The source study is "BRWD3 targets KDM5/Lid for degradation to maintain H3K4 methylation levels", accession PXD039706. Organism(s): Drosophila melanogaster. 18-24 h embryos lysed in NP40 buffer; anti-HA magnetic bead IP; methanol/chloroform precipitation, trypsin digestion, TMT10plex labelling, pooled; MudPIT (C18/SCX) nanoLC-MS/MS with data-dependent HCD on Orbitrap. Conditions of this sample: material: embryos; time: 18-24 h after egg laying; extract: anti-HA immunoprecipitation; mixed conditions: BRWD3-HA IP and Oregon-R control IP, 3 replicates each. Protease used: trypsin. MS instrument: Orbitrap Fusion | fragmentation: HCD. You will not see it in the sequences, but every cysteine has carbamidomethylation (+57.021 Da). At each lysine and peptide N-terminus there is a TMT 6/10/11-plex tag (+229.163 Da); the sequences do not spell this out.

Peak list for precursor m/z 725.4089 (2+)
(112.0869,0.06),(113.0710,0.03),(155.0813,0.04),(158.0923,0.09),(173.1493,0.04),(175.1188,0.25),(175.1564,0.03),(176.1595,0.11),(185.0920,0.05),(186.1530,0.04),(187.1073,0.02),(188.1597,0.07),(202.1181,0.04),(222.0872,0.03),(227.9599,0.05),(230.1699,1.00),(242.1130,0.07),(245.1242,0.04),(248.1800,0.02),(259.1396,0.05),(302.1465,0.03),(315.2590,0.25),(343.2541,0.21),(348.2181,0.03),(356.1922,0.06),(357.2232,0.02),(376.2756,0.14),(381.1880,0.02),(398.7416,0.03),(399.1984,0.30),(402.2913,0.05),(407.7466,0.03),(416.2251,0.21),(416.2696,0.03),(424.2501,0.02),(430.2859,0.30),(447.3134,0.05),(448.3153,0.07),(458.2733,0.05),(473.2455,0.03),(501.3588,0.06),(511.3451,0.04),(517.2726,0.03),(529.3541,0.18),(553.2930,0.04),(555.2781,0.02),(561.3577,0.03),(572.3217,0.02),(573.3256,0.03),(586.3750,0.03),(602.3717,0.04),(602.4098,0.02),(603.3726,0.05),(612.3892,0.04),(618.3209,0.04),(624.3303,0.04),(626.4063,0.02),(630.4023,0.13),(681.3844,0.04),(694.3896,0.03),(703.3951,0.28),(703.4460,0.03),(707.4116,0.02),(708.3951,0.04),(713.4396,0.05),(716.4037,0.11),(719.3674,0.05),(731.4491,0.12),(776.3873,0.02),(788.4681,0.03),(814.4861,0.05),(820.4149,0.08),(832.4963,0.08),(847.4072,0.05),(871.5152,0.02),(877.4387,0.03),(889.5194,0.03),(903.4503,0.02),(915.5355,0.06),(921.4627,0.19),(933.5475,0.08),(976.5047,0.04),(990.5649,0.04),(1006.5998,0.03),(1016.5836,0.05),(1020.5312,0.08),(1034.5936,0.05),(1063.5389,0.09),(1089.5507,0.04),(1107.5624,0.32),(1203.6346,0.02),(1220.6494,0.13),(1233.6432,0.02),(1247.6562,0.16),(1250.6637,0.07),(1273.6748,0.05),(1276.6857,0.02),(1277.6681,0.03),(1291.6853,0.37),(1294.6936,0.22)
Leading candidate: LSVTTTTTPGSR - 99%
Modified residues: only the fixed ones
Formula: C58[13C]4H109N16[15N]O22
Monoisotopic mass: 1448.8038 Da
Precursor mass error: -0.4 ppm
Explained intensity: 59%
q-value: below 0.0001
From protein: Short stop, isoform H (shot, A1Z9J3)
Position in protein: 8704-8715
Neutral mass: 1448.803 Da
Peak identities: imm R-17 = 112.0869 | internal PG = 155.0813 | y(1)-17 = 158.0923 | y(1) = 175.1188 | internal SV = 187.1073 | intact tag = 230.1699 | internal PGS = 242.1130 | y(2)-17 = 245.1242 | y(3)-17 = 302.1465 | a(1) = 315.2590 | b(1) = 343.2541 | y(4)-17 = 399.1984 | a(2) = 402.2913 | y(4) = 416.2251 | b(2) = 430.2859 | a(3) = 501.3588 | b(3)-18 = 511.3451 | y(5) = 517.2726 | b(3) = 529.3541 | a(4) = 602.4098 | b(4)-18 = 612.3892 | y(6) = 618.3209 | b(4) = 630.4023 | b(5)-18 = 713.4396 | p-18(2+) = 716.4037 | y(7) = 719.3674 | b(5) = 731.4491 | b(6)-18 = 814.4861 | y(8) = 820.4149 | b(6) = 832.4963 | y(9)-18 = 903.4503 | b(7)-18 = 915.5355 | y(9) = 921.4627 | b(7) = 933.5475 | a(8) = 1006.5998 | b(8)-18 = 1016.5836 | y(10) = 1020.5312 | b(8) = 1034.5936 | y(11)-18 = 1089.5507 | y(11) = 1107.5624